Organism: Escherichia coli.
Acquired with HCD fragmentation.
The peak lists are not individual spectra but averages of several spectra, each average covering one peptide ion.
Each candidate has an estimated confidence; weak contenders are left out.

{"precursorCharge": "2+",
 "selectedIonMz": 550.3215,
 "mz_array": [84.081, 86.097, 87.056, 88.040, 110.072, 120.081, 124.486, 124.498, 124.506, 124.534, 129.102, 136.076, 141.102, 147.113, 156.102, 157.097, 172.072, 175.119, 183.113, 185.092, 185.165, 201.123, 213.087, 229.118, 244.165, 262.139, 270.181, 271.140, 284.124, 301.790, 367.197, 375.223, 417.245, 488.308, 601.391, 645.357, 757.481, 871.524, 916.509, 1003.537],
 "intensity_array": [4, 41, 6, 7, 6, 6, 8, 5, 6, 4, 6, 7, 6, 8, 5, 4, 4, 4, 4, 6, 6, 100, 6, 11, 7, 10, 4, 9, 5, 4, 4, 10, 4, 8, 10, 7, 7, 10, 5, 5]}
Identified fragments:
ion	m/z
Imm-K-NH3	84.081
Imm-L/I	86.097
Imm-N	87.056
a1	88.040
y1-H2O	129.102
y1	147.113
internal GV	157.097
internal NG	172.072
a2	201.123
b2	229.118
y2	262.139
internal GVL	270.181
internal NGV	271.140
y3	375.223
y4	488.308
y5	601.391
y7	757.481
y8	871.524
First choice: DINGVLLLDK
Certainty: very high, 99%
PTMs: none; Molecular formula: C49H86N12O16; Share of listed intensity explained: 68%; Backbone bonds with an ion: 7 of 9; From protein: tRNA pseudouridine synthase B (truB, P60340); Location: 10-19; Protein's organism: Escherichia coli; Stretches of unproven order: D1-I2, G4-V5